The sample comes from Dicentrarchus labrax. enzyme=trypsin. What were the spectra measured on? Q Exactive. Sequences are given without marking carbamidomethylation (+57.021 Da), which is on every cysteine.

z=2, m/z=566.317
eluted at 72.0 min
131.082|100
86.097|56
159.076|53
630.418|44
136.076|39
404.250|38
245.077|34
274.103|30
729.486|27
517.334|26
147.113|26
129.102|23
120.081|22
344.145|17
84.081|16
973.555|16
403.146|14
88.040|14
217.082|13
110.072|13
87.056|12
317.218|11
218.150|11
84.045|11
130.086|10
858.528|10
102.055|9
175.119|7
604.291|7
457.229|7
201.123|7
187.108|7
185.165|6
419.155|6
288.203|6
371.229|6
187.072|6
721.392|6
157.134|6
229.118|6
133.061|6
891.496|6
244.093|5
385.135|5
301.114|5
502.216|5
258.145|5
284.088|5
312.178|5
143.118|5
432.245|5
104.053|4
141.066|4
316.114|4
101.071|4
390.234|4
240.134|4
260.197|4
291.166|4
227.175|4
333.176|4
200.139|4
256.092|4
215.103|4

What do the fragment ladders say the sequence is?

Precursor: m/z 566.317; charge: 2+; neutral mass: 1130.619 Da.

y ions read from the C-terminal end; the starting point is water plus a proton (19.018):
y1 147.113: +128.095 = K
y2 260.197: +113.084 = L/I
y3 317.218: +57.021 = G
y4 404.250: +87.032 = S
y5 517.334: +113.084 = L/I
y6 630.418: +113.084 = L/I
y7 729.486: +99.068 = V
y8 858.528: +129.042 = E
y9 973.555: +115.027 = D
Interval from the last y ion to the full peptide (MH+): 158.07 = a gap that may be A + S, or G + T (this step gives no order)

b series, N-terminal residue first, counted from a proton (1.007):
b2 159.076: +158.069 = a gap that may be A + S, or G + T (this step gives no order)
b3 274.103: +115.027 = D
b4 403.146: +129.043 = E
b5 502.216: +99.070 = V

That gives <gap 158.069>DEVLLSGLK; these steps do not settle the rest. L = Leu or Ile.

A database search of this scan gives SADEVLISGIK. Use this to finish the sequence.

Gap 158.069 -> SA (158.069)
Total: 1130.618 Da calculated, 1130.619 Da from the precursor.

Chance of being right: 0.99
Fragment matches: 84.045 [immonium E-H2O], 84.081 [immonium K-NH3], 86.097 [immonium L/I], 88.040 [immonium D], 102.055 [immonium E], 129.102 [y1-H2O], 130.086 [y1-NH3], 131.082 [a2], 141.066 [b2-H2O], 147.113 [y1], 159.076 [b2], 187.072 [int. AD], 201.123 [int. IS], 217.082 [int. DE-CO], 227.175 [int. LI], 229.118 [int. EV], 240.134 [int. ISG-H2O], 245.077 [int. DE], 256.092 [b3-H2O], 258.145 [int. ISG], 260.197 [y2], 274.103 [b3], 316.114 [int. ADE], 317.218 [y3], 344.145 [int. DEV], 371.229 [int. LISG], 385.135 [b4-H2O], 403.146 [b4], 404.250 [y4], 457.229 [int. DEVL], 502.216 [b5], 517.334 [y5], 630.418 [y6], 729.486 [y7], 858.528 [y8], 973.555 [y9]